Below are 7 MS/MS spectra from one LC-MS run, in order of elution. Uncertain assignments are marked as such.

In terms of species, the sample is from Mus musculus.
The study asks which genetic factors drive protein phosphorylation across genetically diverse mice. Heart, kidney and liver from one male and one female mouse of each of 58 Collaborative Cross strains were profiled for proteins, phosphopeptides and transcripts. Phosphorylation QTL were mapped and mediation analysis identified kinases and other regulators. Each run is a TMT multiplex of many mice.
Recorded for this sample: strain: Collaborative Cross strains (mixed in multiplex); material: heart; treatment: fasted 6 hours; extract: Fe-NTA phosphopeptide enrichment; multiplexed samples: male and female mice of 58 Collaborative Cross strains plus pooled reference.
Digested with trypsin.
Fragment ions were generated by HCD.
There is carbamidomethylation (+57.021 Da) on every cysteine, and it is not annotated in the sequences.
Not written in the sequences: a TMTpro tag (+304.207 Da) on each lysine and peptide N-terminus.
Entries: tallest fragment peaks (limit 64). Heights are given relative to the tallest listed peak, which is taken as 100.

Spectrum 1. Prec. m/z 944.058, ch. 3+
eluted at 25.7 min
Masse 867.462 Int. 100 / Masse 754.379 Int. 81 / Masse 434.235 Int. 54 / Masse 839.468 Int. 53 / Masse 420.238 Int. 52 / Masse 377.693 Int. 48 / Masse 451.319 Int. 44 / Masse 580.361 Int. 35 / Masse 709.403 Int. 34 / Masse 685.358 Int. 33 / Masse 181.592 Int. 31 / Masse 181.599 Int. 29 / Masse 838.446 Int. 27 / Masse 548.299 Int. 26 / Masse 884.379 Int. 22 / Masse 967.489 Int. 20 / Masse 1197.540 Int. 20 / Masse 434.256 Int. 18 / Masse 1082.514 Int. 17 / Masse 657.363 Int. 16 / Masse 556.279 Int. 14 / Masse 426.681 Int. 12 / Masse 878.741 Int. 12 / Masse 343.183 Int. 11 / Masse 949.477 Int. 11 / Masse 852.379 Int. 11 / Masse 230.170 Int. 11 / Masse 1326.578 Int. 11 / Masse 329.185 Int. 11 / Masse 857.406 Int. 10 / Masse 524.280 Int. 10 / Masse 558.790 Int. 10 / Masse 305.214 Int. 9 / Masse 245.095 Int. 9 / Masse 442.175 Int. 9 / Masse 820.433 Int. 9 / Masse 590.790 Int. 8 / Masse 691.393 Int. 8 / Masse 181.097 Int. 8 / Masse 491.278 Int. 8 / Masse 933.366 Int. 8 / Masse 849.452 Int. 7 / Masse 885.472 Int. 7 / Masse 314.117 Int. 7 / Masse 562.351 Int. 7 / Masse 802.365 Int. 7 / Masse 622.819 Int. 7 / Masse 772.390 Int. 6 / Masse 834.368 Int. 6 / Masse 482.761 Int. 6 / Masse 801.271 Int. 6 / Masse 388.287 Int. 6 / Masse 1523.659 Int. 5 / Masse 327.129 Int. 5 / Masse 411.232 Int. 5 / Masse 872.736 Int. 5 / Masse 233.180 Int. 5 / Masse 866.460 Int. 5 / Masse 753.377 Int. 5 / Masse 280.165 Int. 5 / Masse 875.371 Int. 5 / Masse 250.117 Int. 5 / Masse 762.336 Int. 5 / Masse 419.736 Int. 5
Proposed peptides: {"EGGHS(+79.97)LPM(+15.99)S(+79.97)QEDDEEEEK": "99%"}
Chemical formula: C97[13C]14H176N24[15N]4O51P2S | Source protein: Histidine-rich calcium-binding protein (Hrc, Q9WVE4) | Order not shown by the fragments: P7-Q10
Annotated peaks: 245.10 is int(PM(+15.99)), 305.21 is whole tag, 343.18 is b4^2, 377.69 is b5-H3PO4^2, 426.68 is b5^2, 434.24 is b6-H3PO4^2, 434.26 is b1, 451.32 is y1, 482.76 is b7-H3PO4^2, 491.28 is b2, 548.30 is b3, 556.28 is b8-H3PO4^2, 562.35 is y2-H2O, 580.36 is y2, 657.36 is a4, 685.36 is b4, 691.39 is y3-H2O, 709.40 is y3, 754.38 is b5-H3PO4, 762.34 is y10-H3PO4^2, 820.43 is y4-H2O, 838.45 is y4, 867.46 is b6-H3PO4, 884.38 is y12-H3PO4^2, 933.37 is y12^2, 949.48 is y5-H2O, 967.49 is y5, 1082.51 is y6, 1197.54 is y7, 1326.58 is y8, 1523.66 is y10-H3PO4

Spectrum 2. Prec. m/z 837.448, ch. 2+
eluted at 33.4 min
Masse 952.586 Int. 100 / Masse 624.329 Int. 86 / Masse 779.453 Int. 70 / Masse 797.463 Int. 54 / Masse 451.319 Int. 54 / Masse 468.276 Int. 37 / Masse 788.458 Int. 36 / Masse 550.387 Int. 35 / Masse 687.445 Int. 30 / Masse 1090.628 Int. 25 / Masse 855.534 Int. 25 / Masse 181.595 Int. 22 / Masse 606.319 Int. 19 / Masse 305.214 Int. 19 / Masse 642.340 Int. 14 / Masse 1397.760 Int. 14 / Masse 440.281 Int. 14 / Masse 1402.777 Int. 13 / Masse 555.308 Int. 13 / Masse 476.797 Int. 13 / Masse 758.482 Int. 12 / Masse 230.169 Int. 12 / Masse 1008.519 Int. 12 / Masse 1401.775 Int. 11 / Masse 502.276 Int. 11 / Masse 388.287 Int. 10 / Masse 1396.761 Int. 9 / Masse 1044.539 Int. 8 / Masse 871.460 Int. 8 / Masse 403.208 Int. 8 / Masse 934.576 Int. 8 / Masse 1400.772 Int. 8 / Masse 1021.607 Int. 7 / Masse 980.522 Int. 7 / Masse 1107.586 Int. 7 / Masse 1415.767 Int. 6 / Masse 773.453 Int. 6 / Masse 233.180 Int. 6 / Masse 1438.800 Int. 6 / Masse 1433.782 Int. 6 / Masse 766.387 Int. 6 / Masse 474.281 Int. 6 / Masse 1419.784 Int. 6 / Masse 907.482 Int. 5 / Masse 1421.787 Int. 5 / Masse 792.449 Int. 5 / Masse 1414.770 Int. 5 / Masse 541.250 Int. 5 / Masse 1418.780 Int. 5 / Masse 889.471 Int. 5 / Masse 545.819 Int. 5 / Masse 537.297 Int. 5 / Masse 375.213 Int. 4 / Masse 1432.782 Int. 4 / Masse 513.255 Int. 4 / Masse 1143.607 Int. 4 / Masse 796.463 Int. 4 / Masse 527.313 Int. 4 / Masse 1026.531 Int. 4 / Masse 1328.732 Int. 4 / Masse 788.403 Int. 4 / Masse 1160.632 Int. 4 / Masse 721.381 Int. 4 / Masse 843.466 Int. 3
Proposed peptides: {"YSS(+79.97)PPAHVK": "99%"}
Chemical formula: C61[13C]14H119N14[15N]4O22P | Source protein: Titin (Ttn, A2ASS6) | Order not shown by the fragments: none
Annotated peaks: 305.21 is whole tag, 403.21 is int(PPAH), 440.28 is a1, 451.32 is y1, 468.28 is b1, 476.80 is y6^2, 502.28 is int(PPAHV), 527.31 is a2, 537.30 is b2-H2O, 550.39 is y2, 555.31 is b2, 624.33 is b3-H3PO4, 687.45 is y3, 721.38 is b4-H3PO4, 758.48 is y4, 788.46 is p-H3PO4^2, 855.53 is y5, 889.47 is b6-H3PO4, 952.59 is y6, 1021.61 is y7-H3PO4, 1026.53 is b7-H3PO4

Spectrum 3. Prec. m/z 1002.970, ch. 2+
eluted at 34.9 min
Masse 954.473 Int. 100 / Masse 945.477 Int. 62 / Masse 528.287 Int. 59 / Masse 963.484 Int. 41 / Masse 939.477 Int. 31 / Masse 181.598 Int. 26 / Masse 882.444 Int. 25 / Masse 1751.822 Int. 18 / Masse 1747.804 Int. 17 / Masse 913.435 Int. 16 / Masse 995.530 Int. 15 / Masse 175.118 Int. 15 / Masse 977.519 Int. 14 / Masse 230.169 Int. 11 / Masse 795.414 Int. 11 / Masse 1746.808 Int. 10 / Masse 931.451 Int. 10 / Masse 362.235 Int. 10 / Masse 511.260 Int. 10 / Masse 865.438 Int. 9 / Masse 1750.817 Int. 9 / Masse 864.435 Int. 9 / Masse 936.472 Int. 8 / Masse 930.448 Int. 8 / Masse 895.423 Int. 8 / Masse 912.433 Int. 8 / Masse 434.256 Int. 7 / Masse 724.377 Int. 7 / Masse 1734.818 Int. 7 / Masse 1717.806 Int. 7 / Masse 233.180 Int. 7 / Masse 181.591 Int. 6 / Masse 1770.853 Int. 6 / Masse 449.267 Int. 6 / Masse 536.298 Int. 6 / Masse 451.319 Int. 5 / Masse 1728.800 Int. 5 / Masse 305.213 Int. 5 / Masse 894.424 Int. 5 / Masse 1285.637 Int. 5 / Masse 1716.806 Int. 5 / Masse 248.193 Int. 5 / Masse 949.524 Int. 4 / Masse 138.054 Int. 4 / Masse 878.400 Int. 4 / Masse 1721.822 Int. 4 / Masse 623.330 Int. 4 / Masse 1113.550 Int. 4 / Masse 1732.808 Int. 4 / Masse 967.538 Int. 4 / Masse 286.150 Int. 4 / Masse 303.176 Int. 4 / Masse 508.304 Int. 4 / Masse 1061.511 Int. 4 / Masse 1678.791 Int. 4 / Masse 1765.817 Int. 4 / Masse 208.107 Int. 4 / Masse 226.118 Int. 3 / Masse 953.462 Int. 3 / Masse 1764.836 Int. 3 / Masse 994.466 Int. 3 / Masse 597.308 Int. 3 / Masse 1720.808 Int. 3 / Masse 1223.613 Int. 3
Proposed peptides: {"GSSSTASLPMSS(+79.97)PQQR": "95%"}
Chemical formula: C72[13C]7H135N22[15N]2O32PS | Source protein: Popeye domain-containing protein 1 (Popdc1, Q9ES83) | Order not shown by the fragments: P9-M10, S11-S12, P13-Q14
Annotated peaks: 175.12 is y1, 286.15 is y2-NH3, 303.18 is y2, 305.21 is whole tag, 362.24 is b1, 449.27 is b2, 508.30 is a3, 511.26 is y4-NH3, 528.29 is y4, 536.30 is b3, 597.31 is y5-H3PO4, 623.33 is b4, 724.38 is b5, 795.41 is b6, 864.44 is b7-H2O, 865.44 is b7-H2O iso1, 882.44 is b7, 912.43 is y8-H3PO4, 967.54 is a8, 977.52 is b8-H2O, 995.53 is b8, 1223.61 is b10

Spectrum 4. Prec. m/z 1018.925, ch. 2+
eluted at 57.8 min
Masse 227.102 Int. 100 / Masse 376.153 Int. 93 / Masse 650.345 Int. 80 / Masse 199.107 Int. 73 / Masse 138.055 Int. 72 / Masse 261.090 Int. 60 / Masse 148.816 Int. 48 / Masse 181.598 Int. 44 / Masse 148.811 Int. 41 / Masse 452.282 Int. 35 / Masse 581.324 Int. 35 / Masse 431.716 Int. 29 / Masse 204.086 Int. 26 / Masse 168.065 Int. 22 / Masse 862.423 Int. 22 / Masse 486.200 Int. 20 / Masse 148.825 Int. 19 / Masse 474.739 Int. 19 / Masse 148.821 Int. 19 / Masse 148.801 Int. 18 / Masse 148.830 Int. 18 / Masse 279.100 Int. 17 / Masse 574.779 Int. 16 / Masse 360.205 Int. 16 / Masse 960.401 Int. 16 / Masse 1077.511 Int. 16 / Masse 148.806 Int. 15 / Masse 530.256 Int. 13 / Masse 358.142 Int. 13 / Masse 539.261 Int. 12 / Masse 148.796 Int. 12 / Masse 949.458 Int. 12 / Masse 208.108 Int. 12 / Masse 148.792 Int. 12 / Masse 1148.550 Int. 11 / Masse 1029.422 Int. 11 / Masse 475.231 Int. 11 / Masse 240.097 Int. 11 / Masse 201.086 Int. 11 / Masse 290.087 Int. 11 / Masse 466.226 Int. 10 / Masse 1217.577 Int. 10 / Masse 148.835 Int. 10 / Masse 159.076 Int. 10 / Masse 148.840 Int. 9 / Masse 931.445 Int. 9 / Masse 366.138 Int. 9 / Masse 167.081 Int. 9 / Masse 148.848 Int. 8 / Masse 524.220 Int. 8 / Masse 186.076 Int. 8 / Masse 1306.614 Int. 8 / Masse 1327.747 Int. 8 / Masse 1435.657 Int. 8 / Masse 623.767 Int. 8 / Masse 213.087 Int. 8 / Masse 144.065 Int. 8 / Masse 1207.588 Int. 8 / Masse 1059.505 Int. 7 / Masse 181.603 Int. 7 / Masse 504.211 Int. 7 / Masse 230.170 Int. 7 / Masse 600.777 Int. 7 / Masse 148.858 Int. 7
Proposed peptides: {"FES(+79.97)PDSQASAEQPEM": "99%"}
Chemical formula: C76[13C]7H127N18[15N]2O35PS | Source protein: Vacuolar protein sorting-associated protein 26A (Vps26a, P40336) | Order not shown by the fragments: S3-D5, S6-E11, E14-M15
Annotated peaks: 261.09 is y2-H2O, 279.10 is y2, 358.14 is y3-H2O, 376.15 is y3, 452.28 is b1, 486.20 is y4-H2O, 504.21 is y4, 581.32 is b2, 650.35 is b3-H3PO4, 862.42 is b5-H3PO4, 949.46 is b6-H3PO4, 960.40 is b5, 1029.42 is b6-H2O, 1077.51 is b7-H3PO4, 1148.55 is b8-H3PO4, 1306.61 is b10-H3PO4, 1435.66 is b11-H3PO4

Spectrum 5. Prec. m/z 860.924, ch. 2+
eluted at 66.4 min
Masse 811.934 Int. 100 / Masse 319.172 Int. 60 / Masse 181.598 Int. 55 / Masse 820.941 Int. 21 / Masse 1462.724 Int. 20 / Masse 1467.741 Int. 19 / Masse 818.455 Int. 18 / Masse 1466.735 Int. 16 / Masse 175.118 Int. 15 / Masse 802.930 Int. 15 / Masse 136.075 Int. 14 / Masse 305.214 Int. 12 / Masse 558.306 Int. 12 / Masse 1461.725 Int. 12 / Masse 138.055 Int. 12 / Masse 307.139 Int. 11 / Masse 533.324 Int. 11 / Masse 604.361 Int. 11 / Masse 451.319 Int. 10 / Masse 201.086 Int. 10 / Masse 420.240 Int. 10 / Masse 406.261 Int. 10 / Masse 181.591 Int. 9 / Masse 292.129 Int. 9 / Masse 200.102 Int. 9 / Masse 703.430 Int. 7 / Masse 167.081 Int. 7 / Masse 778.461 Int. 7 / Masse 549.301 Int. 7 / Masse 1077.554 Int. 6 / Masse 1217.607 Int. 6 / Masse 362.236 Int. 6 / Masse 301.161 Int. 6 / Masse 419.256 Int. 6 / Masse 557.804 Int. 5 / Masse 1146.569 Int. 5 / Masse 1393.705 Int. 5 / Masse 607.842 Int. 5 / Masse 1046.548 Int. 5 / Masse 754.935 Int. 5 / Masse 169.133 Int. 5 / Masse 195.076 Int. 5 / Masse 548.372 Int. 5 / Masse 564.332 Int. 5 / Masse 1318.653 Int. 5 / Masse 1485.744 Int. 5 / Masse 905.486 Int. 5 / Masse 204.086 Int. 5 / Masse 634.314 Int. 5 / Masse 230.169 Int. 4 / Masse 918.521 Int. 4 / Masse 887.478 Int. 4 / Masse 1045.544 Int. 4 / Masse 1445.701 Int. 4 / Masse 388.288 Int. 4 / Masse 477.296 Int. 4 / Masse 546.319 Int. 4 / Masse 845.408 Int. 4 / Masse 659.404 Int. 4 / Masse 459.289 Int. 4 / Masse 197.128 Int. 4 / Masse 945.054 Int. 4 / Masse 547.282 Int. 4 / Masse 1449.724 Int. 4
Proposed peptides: {"TASLTS(+79.97)AASIDGSR": "95%"}
Chemical formula: C61[13C]7H119N18[15N]2O29P | Source protein: Protein NDRG2 (Ndrg2, Q9QYG0) | Order not shown by the fragments: L4-T5, S6-A8, I10-D11, G12-S13
Annotated peaks: 175.12 is y1, 301.16 is y3-H2O, 305.21 is whole tag, 319.17 is y3, 406.26 is b1, 459.29 is b2-H2O, 477.30 is b2, 546.32 is b3-H2O, 547.28 is y5, 564.33 is b3, 634.31 is y6, 659.40 is b4-H2O, 778.46 is b5, 811.93 is p-H3PO4^2, 845.41 is y9-H3PO4, 918.52 is b7-H3PO4, 1146.57 is y12-H3PO4, 1217.61 is y13-H3PO4

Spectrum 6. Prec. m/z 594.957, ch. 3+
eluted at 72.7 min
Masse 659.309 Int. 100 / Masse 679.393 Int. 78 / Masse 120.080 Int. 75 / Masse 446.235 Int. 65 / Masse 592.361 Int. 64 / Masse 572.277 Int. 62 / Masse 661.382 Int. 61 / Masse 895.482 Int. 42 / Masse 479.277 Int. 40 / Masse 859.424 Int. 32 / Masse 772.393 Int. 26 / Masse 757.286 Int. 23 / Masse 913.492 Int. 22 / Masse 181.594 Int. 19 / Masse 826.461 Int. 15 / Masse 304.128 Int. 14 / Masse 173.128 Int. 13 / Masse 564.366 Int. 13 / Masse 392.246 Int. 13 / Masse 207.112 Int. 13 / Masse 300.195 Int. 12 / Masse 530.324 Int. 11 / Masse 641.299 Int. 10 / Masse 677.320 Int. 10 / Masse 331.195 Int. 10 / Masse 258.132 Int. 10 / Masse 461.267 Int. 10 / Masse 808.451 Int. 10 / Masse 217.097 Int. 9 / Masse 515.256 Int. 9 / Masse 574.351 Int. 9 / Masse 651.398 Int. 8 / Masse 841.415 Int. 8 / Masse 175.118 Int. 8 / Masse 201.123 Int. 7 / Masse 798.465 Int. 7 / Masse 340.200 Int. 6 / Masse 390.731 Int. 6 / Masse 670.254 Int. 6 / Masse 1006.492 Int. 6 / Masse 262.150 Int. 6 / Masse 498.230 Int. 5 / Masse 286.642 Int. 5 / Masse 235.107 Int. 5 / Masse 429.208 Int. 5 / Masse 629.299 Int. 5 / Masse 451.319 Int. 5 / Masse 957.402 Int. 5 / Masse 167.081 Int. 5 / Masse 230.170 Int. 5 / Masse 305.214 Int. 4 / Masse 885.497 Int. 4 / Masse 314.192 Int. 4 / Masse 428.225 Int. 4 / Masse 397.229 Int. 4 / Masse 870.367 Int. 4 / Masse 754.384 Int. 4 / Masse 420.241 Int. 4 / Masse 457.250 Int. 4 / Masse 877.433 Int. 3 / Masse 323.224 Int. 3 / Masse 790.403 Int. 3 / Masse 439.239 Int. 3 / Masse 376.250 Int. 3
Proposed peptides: {"SSLSFSLSGS(+79.97)PSSR": "99%"}
Chemical formula: C66[13C]7H121N18[15N]2O29P | Source protein: Unconventional myosin-XVIIIa (Myo18a, A0A4Y5WWJ7) | Order not shown by the fragments: G9-S10, P11-S12
Annotated peaks: 120.08 is imm. F, 173.13 is int(SL-CO), 175.12 is y1, 201.12 is int(SL), 207.11 is int(SF-CO), 217.10 is int(SF-H2O), 235.11 is int(SF), 258.13 is y5-H3PO4^2, 262.15 is y2, 286.64 is y6-H3PO4^2, 305.21 is whole tag, 392.25 is b1, 428.23 is y4-H2O, 429.21 is y4-NH3, 446.24 is y4, 461.27 is b2-H2O, 479.28 is b2, 515.26 is y5-H3PO4, 564.37 is a3, 572.28 is y6-H3PO4, 574.35 is b3-H2O, 592.36 is b3, 651.40 is a4, 659.31 is y7-H3PO4, 661.38 is b4-H2O, 670.25 is y6, 679.39 is b4, 757.29 is y7, 772.39 is y8-H3PO4, 798.47 is a5, 808.45 is b5-H2O, 826.46 is b5, 859.42 is y9-H3PO4, 870.37 is y8, 885.50 is a6, 895.48 is b6-H2O, 913.49 is b6, 957.40 is y9, 1006.49 is y10-H3PO4

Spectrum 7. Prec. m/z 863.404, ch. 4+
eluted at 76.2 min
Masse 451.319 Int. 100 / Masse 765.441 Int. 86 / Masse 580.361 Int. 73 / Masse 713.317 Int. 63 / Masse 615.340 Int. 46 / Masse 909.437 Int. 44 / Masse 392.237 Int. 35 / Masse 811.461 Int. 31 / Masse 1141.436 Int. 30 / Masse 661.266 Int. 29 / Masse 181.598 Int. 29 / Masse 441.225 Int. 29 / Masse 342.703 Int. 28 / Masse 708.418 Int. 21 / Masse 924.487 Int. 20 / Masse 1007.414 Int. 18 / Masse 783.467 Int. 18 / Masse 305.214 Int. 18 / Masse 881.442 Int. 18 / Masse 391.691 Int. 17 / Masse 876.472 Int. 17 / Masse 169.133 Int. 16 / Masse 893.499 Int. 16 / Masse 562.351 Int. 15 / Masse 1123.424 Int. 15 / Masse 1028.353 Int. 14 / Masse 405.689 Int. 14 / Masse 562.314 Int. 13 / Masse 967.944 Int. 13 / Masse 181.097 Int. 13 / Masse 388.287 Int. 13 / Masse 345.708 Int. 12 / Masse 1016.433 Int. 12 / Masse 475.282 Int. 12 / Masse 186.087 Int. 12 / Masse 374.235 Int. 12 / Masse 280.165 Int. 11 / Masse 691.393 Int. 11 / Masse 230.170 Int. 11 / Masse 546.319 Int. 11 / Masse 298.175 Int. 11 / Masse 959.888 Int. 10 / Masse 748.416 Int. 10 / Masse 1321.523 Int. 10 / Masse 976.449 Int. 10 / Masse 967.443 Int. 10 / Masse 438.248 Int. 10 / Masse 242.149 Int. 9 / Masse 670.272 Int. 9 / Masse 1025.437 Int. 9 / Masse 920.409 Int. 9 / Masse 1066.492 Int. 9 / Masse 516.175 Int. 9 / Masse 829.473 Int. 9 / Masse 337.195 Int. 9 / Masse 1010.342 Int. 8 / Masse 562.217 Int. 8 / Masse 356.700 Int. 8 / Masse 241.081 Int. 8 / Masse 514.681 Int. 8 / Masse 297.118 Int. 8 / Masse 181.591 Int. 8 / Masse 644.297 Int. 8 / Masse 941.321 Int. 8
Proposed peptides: {"S(+79.97)TAS(+79.97)PVPCEEQCHSLPTVLQGQEK": "65%", "ST(+79.97)AS(+79.97)PVPCEEQCHSLPTVLQGQEK": "25%"}
Positional isomers that this scan does not fully resolve.
Source protein: Junction-mediating and -regulatory protein (Jmy, Q9QXM1)
Annotated peaks under the best match: 186.09 is int(QG), 242.15 is int(LQ), 280.17 is int(SLP-H2O), 298.18 is int(SLP), 305.21 is whole tag, 345.71 is y3-H2O^2, 438.25 is y5-H2O^2, 451.32 is y1, 475.28 is b2-H3PO4, 516.18 is int(PCEE), 546.32 is b3-H3PO4, 562.35 is y2-H2O, 580.36 is y2, 644.30 is b3, 691.39 is y3-NH3, 708.42 is y3, 713.32 is b4-H3PO4, 748.42 is y4-NH3, 765.44 is y4, 876.47 is y5-NH3, 893.50 is y5, 909.44 is b6-H3PO4, 1007.41 is b6, 1025.44 is b15-H3PO4^2